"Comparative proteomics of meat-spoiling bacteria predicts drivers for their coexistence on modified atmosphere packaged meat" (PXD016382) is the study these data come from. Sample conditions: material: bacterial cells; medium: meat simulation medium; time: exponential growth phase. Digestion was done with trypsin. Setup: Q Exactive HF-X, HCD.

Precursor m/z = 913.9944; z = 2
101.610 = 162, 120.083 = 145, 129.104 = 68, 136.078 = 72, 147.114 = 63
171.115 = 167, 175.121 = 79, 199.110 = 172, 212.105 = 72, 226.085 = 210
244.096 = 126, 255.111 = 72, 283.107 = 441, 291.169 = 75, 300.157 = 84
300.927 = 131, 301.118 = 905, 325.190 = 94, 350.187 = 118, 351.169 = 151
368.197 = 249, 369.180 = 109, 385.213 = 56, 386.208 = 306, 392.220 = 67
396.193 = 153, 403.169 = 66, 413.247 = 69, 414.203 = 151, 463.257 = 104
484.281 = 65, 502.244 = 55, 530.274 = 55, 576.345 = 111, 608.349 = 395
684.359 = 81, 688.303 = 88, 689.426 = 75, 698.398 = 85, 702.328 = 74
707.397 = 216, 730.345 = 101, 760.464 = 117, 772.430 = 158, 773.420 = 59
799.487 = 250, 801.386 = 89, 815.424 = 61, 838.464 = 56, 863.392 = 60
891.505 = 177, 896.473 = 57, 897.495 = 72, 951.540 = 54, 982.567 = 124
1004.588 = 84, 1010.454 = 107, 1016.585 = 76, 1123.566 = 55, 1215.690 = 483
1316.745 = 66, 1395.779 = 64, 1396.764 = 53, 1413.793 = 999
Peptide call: ENGLPTPNIMALLATSGK, fairly confident, 90%
Modified residues: none; Calculated mass: 1825.9608 Da; Precursor error: +7.4 ppm; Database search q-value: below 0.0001; Observed mass: 1825.974 Da; Stretches of unproven order: E1-N2, P7-N8, S16-G17
What each peak is: 1413.793 [y14]; 301.118 [b3]; 1215.690 [y12]; 283.107 [b3-H2O]; 608.349 [y12(2+)]; 386.208 [a4]; 707.397 [y14(2+)]; 226.085 [b2-H2O]; 891.505 [y9]; 199.110 [internal PT]; 171.115 [internal GL]; 396.193 [b4-H2O]; 414.203 [b4]; 244.096 [b2]; 760.464 [y8]; 576.345 [y6]; 463.257 [y5]; 325.190 [internal PNI]; 698.398 [y14-H2O(2+)]; 1004.588 [y10]; 689.426 [y7]; 291.169 [y3]; 212.105 [internal PN]; 129.104 [y1-H2O]; 392.220 [y4]; 1316.745 [y13]; 1395.779 [y14-H2O]; 147.114 [y1]; 1396.764 [y14-NH3]